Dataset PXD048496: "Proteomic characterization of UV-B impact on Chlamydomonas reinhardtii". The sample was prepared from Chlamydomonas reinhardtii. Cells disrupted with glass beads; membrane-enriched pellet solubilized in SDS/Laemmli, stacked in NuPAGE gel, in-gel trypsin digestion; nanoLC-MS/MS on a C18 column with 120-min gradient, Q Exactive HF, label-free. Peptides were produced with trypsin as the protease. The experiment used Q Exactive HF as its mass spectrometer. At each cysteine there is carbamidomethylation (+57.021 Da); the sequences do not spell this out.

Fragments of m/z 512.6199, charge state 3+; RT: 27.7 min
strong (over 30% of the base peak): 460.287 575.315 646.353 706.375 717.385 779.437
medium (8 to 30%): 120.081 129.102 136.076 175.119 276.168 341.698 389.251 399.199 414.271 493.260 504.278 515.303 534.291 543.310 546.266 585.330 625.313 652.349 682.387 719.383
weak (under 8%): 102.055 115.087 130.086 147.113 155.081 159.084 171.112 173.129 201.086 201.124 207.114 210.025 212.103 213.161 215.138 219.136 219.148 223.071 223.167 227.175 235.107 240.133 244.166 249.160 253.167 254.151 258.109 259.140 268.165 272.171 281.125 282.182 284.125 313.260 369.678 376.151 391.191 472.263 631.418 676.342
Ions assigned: y1 (175.119) | y2 (276.168) | y3 (389.251) | y4 (460.287) | y5 (575.315) | y6 (646.353) | y7 (717.385) | b4 (534.291) | b6 (706.375) | b9-H2O^2 (472.263) | a2 (249.160) | internal-LT (215.138) | internal-AAD (258.109) | imm(E) (102.055) | imm(Y) (136.076)
Proposed sequence: YIKETALAADALTR, 0.99
Chemical formula: C68H114N18O22
Calculated mass: 1534.8355 Da
Precursor error: +1.5 ppm
Share of listed intensity explained: 57%
Cleavages seen: 9 of 13
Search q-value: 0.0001
From protein: Uncharacterized protein (CHLRE_17g744147v5, A0A2K3CS00)
Protein positions: 753-766
Precursor neutral mass: 1534.838 Da
Residues the ladder does not order: Y1-E4, T5-A6